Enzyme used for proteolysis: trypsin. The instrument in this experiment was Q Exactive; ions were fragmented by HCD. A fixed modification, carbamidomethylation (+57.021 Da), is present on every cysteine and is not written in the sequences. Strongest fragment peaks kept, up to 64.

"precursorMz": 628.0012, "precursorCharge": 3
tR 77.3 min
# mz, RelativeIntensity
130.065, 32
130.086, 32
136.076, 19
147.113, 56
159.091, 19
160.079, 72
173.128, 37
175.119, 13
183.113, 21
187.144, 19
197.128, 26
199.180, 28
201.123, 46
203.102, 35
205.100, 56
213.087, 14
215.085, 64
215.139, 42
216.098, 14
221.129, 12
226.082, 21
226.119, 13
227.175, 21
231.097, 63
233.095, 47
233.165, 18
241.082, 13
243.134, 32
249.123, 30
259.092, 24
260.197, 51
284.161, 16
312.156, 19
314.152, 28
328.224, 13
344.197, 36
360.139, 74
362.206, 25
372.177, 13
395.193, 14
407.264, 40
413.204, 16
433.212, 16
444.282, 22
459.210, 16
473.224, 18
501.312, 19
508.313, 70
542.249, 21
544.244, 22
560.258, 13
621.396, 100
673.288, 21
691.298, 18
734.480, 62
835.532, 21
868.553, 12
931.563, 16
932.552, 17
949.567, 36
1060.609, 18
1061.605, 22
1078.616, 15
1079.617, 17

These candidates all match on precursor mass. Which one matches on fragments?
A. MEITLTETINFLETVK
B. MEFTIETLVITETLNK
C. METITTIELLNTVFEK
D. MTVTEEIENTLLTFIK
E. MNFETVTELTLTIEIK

Answer: D
The counts of b and y ions that match are 1 for A, 1 for B, 1 for C, 12 for D and 2 for E.

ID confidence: confident, 99%
Fragment annotation: 147.113 = y1, 260.197 = y2, 407.264 = y3, 508.313 = y4, 621.396 = y5, 734.480 = y6, 835.532 = y7, 949.567 = y8, 1078.616 = y9, 233.095 = b2, 433.212 = b4, 691.298 = b6, 130.086 = y1-NH3, 931.563 = y8-H2O, 932.552 = y8-NH3, 1060.609 = y9-H2O, 215.085 = b2-H2O, 314.152 = b3-H2O, 544.244 = b5-H2O, 673.288 = b6-H2O, 205.100 = a2, 173.128 = TV-CO internal, 183.113 = TV-H2O internal, 187.144 = TL-CO internal, 197.128 = TL-H2O internal, 199.180 = LL-CO internal, 201.123 = TV internal, 203.102 = TE-CO internal, 213.087 = TE-H2O internal, 215.139 = TL internal, 216.098 = NT internal, 221.129 = TF-CO internal, 227.175 = LL internal, 231.097 = TE internal, 241.082 = EE-H2O internal, 243.134 = EI internal, 249.123 = TF internal, 259.092 = EE internal, 328.224 = TLL internal, 344.197 = LTF-H2O internal, 360.139 = TEE internal, 362.206 = LTF internal, 372.177 = EEI internal, 459.210 = VTEE internal, 473.224 = TEEI internal, 1061.605 = y9-H2O 13C, 1079.617 = y9 13C